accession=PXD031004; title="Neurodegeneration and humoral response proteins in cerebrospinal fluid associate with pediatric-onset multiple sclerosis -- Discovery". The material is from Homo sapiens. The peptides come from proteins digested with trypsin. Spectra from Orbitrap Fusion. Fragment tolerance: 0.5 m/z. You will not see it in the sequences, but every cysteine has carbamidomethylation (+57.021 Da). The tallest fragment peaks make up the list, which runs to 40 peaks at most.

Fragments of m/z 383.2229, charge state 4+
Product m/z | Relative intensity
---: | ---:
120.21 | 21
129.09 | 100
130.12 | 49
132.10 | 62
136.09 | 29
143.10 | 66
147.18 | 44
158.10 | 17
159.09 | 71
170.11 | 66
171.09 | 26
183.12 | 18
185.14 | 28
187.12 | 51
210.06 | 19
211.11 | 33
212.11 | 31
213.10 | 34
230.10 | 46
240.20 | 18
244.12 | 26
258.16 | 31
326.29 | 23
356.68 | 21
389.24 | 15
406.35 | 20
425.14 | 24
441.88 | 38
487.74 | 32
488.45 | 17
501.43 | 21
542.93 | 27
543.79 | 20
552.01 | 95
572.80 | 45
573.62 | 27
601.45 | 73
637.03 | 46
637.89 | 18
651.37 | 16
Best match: KEAVCKIQAILEK [45%]; else QEMVIEVKAIGGKK [15%]
More than one sequence is compatible with the scan.
Ion assignments (best match): 129.09 y1-H2O, 147.18 y1, 230.10 a2, 240.20 b2-H2O, 258.16 b2, 389.24 y3, 406.35 b7-H2O++, 425.14 y11+++, 552.01 y9++, 601.45 y10++, 637.03 y11++